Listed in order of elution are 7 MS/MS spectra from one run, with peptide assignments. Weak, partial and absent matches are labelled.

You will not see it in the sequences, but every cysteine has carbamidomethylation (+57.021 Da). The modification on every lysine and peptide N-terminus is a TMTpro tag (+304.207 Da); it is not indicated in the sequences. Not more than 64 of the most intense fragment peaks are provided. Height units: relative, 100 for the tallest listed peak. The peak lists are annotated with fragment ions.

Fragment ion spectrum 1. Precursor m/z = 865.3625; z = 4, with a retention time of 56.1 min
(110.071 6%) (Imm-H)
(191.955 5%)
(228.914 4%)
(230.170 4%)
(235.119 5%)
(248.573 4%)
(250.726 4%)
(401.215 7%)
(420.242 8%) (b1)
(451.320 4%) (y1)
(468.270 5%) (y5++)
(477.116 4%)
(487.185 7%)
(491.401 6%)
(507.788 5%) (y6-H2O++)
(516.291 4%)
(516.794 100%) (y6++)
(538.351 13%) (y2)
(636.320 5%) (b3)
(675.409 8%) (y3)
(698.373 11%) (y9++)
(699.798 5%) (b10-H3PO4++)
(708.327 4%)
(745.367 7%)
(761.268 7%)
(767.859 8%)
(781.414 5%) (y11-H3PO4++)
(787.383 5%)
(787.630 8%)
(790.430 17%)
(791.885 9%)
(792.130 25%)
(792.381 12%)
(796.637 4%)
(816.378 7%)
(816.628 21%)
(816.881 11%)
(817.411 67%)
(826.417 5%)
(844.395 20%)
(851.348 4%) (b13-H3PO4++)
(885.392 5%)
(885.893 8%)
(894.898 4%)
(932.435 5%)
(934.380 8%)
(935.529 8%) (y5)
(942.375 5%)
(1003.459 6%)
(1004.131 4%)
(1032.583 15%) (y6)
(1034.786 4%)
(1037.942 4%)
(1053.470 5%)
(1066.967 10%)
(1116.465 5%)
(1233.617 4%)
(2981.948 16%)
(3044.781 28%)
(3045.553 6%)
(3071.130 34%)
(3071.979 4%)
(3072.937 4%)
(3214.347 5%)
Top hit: DTDS(+79.97)TGS(+79.97)PDRDGMPS(+79.97)PHEPPYHSK
Assignment confidence: 50%
Close rivals: DTDST(+79.97)GS(+79.97)PDRDGMPS(+79.97)PHEPPYHSK - 25%; DTDS(+79.97)T(+79.97)GSPDRDGMPS(+79.97)PHEPPYHSK - 10%; another sequence or form - 15%
The peaks do not settle the modification site.
Observed mass: 3457.421 Da

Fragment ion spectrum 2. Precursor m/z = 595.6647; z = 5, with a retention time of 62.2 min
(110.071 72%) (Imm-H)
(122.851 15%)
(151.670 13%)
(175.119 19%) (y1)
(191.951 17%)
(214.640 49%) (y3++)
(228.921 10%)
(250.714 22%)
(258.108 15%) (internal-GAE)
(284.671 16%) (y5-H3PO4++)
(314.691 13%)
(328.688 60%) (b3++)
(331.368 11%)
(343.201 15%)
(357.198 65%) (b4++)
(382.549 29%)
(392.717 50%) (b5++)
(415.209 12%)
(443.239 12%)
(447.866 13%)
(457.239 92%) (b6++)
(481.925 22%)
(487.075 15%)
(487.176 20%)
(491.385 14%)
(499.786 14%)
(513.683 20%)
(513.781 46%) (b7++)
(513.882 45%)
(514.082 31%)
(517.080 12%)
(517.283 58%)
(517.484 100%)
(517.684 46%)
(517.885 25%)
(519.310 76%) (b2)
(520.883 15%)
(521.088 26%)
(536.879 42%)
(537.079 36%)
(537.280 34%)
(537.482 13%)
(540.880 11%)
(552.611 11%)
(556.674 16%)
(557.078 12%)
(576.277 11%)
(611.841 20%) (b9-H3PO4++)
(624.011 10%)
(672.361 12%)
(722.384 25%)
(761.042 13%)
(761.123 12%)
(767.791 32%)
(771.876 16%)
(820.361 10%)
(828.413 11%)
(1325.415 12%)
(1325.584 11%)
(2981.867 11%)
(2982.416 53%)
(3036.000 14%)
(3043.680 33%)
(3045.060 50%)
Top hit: VDHGAEIIT(+79.97)QS(+79.97)PS(+79.97)RSSVAS(+79.97)PRR
Assignment confidence: 25%
Close rivals: VDHGAEIIT(+79.97)QS(+79.97)PSRS(+79.97)SVAS(+79.97)PRR - 25%; VDHGAEIIT(+79.97)QS(+79.97)PSRSS(+79.97)VAS(+79.97)PRR - 10%; VDHGAEIIT(+79.97)QSPS(+79.97)RS(+79.97)SVAS(+79.97)PRR - 10%; another sequence or form - 30%
The peaks do not settle the modification site.
Observed mass: 2973.287 Da

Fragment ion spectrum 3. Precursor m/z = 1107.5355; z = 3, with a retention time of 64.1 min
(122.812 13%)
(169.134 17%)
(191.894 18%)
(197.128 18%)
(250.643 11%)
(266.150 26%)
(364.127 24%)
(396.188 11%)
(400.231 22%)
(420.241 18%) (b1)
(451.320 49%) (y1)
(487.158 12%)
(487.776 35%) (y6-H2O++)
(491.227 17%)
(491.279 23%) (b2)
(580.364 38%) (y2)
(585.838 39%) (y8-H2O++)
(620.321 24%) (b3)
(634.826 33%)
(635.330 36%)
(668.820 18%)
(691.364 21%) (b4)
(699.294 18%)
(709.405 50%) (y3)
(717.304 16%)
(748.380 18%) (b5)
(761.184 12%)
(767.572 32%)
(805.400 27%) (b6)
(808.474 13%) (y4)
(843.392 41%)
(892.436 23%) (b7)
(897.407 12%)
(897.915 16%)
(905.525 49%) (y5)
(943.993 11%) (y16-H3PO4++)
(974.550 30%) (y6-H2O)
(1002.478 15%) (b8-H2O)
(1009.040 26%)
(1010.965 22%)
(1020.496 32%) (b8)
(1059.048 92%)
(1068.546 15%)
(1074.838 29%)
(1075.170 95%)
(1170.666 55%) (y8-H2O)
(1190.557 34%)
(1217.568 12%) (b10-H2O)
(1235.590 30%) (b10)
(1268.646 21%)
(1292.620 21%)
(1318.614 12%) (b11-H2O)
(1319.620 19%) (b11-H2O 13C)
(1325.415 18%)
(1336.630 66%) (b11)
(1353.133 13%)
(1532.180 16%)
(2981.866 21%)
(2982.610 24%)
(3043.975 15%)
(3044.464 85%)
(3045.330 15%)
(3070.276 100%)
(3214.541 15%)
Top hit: DAEAGGSQSQTPGS(+79.97)TASSEPVSPVQ(+0.98)EK
Assignment confidence: 90%
Close rivals: n/a
Theoretical neutral mass: 3319.5590 Da
Observed mass: 3319.585 Da

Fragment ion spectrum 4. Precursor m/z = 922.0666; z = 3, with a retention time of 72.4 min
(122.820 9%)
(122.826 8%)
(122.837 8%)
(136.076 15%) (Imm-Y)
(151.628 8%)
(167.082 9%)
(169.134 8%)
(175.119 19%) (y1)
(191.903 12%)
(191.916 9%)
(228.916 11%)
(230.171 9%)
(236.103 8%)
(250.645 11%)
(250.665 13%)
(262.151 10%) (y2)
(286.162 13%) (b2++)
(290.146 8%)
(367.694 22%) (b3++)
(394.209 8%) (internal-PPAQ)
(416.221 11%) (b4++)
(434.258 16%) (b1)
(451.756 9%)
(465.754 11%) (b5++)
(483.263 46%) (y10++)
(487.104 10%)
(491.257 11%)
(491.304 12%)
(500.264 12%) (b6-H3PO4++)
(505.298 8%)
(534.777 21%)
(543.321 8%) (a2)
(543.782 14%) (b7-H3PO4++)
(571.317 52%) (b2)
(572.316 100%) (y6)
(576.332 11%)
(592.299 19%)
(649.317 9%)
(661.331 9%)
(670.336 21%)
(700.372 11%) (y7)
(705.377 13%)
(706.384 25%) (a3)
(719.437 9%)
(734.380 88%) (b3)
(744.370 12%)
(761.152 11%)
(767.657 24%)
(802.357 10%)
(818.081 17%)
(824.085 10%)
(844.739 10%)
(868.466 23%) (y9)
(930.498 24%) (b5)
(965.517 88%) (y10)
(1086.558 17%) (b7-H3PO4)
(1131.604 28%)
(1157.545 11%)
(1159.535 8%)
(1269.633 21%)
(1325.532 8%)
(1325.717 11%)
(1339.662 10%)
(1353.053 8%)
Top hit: EHYPVS(+79.97)SPSS(+79.97)PS(+79.97)PPAQPGGVSR
Assignment confidence: 55%
Close rivals: EHYPVSS(+79.97)PSS(+79.97)PS(+79.97)PPAQPGGVSR - 25%; EHYPVS(+79.97)SPS(+79.97)SPS(+79.97)PPAQPGGVSR - 5%
The peaks do not settle the modification site.
Observed mass: 2763.178 Da

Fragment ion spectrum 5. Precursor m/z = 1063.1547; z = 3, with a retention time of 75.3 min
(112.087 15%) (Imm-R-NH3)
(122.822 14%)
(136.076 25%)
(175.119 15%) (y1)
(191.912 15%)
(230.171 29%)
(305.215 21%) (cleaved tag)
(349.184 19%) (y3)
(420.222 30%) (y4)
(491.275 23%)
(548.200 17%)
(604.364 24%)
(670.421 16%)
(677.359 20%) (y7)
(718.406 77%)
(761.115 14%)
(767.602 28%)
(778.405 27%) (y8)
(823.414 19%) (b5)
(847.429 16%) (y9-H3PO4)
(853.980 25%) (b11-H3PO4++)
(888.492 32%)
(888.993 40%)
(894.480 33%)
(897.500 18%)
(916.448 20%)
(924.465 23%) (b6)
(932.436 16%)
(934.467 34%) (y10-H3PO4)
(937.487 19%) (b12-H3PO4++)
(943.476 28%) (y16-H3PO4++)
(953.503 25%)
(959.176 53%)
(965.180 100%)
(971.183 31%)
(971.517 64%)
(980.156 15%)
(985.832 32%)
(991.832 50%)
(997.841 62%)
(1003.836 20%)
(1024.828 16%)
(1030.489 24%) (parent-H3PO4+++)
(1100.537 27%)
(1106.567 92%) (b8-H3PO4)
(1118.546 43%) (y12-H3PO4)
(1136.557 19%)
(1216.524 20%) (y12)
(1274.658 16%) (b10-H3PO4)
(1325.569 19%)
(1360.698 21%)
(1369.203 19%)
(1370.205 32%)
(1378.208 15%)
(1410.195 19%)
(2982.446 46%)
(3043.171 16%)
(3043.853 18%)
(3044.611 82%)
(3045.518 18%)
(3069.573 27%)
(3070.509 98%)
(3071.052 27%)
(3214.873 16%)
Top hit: SNSTETLS(+79.97)PAKS(+79.97)PSSS(+79.97)TGSIASSR
Assignment confidence: 85%
Close rivals: SNSTETLS(+79.97)PAKS(+79.97)PSS(+79.97)STGSIASSR - 10%
The peaks do not settle the modification site.
Theoretical neutral mass: 3186.4381 Da
Observed mass: 3186.442 Da

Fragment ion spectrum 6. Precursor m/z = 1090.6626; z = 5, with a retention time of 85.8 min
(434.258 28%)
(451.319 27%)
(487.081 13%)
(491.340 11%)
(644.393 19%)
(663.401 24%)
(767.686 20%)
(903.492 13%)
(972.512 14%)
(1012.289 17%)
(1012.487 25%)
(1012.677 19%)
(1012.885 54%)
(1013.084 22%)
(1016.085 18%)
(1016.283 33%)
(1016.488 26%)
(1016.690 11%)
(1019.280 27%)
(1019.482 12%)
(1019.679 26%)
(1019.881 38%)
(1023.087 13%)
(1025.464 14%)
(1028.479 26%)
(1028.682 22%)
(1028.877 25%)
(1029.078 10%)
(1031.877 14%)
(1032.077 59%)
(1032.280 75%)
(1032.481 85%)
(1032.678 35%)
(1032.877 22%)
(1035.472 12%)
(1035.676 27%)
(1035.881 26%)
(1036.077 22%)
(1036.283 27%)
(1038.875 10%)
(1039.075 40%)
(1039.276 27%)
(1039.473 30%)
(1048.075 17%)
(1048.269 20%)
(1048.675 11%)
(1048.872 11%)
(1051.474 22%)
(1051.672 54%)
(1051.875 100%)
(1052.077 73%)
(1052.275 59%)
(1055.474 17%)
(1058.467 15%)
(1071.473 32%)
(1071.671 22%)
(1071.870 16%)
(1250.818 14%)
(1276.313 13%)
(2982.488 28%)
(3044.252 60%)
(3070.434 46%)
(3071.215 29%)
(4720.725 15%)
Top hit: none found
Observed mass: 5448.277 Da

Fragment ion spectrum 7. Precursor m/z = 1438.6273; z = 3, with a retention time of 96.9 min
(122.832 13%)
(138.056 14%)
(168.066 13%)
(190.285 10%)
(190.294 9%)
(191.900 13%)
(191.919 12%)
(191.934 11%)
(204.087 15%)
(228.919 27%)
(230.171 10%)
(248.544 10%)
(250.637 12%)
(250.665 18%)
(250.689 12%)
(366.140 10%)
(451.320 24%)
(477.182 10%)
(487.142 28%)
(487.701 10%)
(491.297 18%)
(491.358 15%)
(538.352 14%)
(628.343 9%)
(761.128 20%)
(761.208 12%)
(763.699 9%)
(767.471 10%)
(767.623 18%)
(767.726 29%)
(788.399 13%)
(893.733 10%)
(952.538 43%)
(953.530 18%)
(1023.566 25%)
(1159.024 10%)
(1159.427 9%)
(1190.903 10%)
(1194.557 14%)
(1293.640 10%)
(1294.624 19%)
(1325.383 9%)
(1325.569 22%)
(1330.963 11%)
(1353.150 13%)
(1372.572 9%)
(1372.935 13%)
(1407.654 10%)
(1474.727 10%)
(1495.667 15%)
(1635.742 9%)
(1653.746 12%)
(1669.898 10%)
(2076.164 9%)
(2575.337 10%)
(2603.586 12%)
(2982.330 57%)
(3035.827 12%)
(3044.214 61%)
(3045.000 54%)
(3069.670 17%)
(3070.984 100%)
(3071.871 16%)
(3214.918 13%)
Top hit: unknown
Observed mass: 4312.860 Da

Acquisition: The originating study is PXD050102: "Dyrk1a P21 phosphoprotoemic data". Sample organism: Mus musculus. Sample conditions: material: whole brain; time: postnatal day 21; extract: phosphopeptide immunoaffinity enrichment. Proteolytic enzyme: trypsin. Fragment spectra were generated by HCD and measured on Orbitrap Fusion.